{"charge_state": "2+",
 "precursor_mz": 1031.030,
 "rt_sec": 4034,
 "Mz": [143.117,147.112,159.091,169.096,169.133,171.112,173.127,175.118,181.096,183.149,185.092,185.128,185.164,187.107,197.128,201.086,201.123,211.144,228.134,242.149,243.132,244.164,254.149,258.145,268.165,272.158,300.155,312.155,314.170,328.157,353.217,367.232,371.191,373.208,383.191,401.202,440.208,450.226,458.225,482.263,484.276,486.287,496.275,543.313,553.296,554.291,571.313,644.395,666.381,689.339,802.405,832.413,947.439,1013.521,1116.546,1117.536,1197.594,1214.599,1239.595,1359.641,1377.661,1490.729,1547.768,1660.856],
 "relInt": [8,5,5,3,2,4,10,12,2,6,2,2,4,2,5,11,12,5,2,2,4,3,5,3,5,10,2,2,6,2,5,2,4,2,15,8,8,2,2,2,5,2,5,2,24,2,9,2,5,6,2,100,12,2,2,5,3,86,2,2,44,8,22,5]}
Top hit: SIAELGIYPAVDPLD[Carbamidomethyl]STSR
Posterior probability: 70%
Alternatives: anything else (prob. 30%)
Measured neutral mass: 2060.045 Da
Identified fragments:
- int LG-CO, 143.117
- int PA, 169.096
- int LG, 171.112
- a2, 173.127
- y1, 175.118
- int PL-CO, 183.149
- int IA, 185.128
- int AE, 201.086
- b2, 201.123
- int PL, 211.144
- int EL, 243.132
- a3, 244.164
- b3-H2O, 254.149
- int PAV, 268.165
- b3, 272.158
- int ELG, 300.155
- int VDP, 312.155
- int IAE, 314.170
- int AELG, 371.191
- a4, 373.208
- b4-H2O, 383.191
- b4, 401.202
- y4, 450.226
- b5-H2O, 496.275
- a6, 543.313
- b6-H2O, 553.296
- b6, 571.313
- b7-H2O, 666.381
- y12 2+, 689.339
- y7, 832.413
- y8, 947.439
- y10, 1117.536
- y11, 1214.599
- y12-H2O, 1359.641
- y12, 1377.661
- y13, 1490.729
- y14, 1547.768
- y15, 1660.856

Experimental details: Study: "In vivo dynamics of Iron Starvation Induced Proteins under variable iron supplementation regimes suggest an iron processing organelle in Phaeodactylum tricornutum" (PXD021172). Biological source: Phaeodactylum tricornutum. The study follows the in vivo localisation of fluorescently tagged iron starvation induced proteins in the diatom Phaeodactylum tricornutum under different iron sources and iron status. A global proteomic analysis compared iron-deficient cells with iron-deficient cells exposed to the siderophore-analogue gallium-desferrichrome (Ga(III)-DFCH) to identify cellular responses to siderophores. The sample: material: cells. Proteins were proteolysed with trypsin. Measurements were performed with Q Exactive Plus as the instrument.